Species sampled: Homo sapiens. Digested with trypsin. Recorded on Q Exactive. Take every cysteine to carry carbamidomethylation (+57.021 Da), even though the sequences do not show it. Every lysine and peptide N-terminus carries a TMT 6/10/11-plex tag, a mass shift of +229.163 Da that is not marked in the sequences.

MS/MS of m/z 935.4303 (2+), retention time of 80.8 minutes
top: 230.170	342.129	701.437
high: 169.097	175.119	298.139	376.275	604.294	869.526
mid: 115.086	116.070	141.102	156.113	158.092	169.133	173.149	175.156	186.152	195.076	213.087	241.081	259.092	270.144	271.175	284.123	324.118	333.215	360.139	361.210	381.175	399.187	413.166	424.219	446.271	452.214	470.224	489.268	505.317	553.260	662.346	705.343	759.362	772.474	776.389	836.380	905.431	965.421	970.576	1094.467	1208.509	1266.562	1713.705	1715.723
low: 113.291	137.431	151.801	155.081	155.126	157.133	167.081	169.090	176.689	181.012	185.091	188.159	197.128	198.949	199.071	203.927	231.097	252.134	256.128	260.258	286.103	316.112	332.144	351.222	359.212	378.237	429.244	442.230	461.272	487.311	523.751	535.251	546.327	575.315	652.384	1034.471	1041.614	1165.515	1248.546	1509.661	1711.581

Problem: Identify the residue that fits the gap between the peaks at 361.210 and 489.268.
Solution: The gap amounts to 128.058; the matching residue is glutamine (Q) at residue mass 128.059.

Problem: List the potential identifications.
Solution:
#1 MQDTMEENSESALR	secure, 99%

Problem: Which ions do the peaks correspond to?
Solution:
- y1-NH3, 158.09
- y1, 175.12
- tag ion, 230.17
- y2-NH3, 271.18
- a1, 333.22
- b1, 361.21
- y4-NH3, 429.24
- y4, 446.27
- a2, 461.27
- b2, 489.27
- y5, 575.32
- b3, 604.29
- y6, 662.35
- b4, 705.34
- y7-NH3, 759.36
- y7, 776.39
- b5, 836.38
- y8, 905.43
- b6, 965.42
- y9, 1034.47
- b7, 1094.47
- y10, 1165.52
- b8, 1208.51
- y11-H2O, 1248.55
- y11, 1266.56

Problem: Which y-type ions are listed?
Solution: y1, y4, y5, y6, y7, y8, y9, y10 and y11.